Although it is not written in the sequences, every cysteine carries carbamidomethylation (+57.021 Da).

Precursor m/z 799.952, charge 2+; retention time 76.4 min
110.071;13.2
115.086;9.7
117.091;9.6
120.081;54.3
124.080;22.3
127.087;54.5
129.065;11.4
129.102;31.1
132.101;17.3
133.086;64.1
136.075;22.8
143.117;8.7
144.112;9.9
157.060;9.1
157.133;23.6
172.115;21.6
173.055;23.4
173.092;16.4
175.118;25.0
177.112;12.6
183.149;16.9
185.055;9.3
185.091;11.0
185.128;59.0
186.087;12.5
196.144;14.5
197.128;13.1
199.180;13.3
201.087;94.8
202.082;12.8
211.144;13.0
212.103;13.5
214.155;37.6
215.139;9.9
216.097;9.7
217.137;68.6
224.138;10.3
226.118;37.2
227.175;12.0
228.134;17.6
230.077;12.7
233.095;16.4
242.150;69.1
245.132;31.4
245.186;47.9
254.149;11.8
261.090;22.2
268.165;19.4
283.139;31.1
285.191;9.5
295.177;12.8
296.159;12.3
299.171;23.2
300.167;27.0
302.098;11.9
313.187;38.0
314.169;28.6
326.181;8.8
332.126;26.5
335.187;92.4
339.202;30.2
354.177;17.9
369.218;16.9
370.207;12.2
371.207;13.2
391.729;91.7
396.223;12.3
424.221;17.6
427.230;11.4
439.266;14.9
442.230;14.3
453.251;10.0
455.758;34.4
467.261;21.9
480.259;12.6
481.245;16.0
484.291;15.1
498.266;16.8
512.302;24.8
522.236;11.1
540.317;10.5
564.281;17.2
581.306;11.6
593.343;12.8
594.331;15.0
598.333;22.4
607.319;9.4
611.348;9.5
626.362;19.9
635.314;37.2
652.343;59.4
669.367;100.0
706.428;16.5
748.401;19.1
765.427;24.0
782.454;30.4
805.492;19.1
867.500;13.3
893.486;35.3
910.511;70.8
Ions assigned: y1 at 132.101, a1 at 144.112, b2-NH3 at 212.103, y2-H2O at 227.175, y2 at 245.186, b3-NH3 at 283.139, internal IAE-H2O at 296.159, internal ALN at 299.171, b3 at 300.167, internal AIQ at 313.187, internal IAE at 314.169, b7-H2O++ at 326.181, internal AEM at 332.126, b7++ at 335.187, b4-NH3 at 354.177, internal AALN at 370.207, b4 at 371.207, b8++ at 391.729, internal NAIQ at 427.230, internal QIAE at 442.230, b9++ at 455.758, b5-NH3 at 467.261, b5 at 484.291, b10++ at 512.302, b6-NH3 at 581.306, b6 at 598.333, b7-NH3 at 652.343, b7 at 669.367, b8-NH3 at 765.427, b8 at 782.454, b9-NH3 at 893.486, b9 at 910.511
Interpretation: K(carb)GAALNAIQIAEMLL
Est. probability: 0.85
Could also be: none close
Modified residues: carbamylation on K1; Theoretical neutral mass: 1597.8862 Da; Share of listed intensity explained: 40%; Backbone bonds with an ion: 10 of 14; Observed mass: 1597.889 Da

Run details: Protease for the digest: trypsin. MS2 fragmentation method: HCD.